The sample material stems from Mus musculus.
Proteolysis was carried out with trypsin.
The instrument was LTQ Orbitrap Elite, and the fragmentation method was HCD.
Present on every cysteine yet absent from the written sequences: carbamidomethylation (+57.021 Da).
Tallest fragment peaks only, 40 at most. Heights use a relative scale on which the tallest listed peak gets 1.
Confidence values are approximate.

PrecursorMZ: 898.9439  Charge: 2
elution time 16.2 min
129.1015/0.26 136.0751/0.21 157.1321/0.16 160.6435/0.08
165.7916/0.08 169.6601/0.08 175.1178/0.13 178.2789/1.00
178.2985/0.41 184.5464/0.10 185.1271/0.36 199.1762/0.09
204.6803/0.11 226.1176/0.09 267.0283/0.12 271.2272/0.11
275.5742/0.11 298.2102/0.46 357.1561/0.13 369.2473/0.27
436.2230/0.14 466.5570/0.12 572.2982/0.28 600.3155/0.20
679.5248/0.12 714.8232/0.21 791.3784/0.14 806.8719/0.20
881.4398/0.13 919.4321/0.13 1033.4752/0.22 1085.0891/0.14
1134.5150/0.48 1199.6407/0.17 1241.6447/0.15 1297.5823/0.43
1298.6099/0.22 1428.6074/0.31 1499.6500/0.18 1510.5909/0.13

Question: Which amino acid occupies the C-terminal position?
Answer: K, lysine.

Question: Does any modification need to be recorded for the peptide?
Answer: None to report.

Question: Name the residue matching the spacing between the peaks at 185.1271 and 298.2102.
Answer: Measured gap 113.0831 versus residue mass 113.0841: a match to leucine or isoleucine (L/I).

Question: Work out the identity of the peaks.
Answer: 791.3784 -> y6+, 919.4321 -> y7+, 1033.4752 -> y8+, 1134.5150 -> y9+, 1297.5823 -> y10+, 1428.6074 -> y11+, 714.8232 -> y11++, 1499.6500 -> y12+, 806.8719 -> y13++, 185.1271 -> b2+, 298.2102 -> b3+, 369.2473 -> b4+, 129.1015 -> y1-H2O+, 157.1321 -> a2+, 136.0751 -> imm Y

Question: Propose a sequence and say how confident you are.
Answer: ALLAMYTNQAEQCRK
How sure: 99%

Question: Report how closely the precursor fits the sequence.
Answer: Computed m/z 898.9427, giving +1.3 ppm error.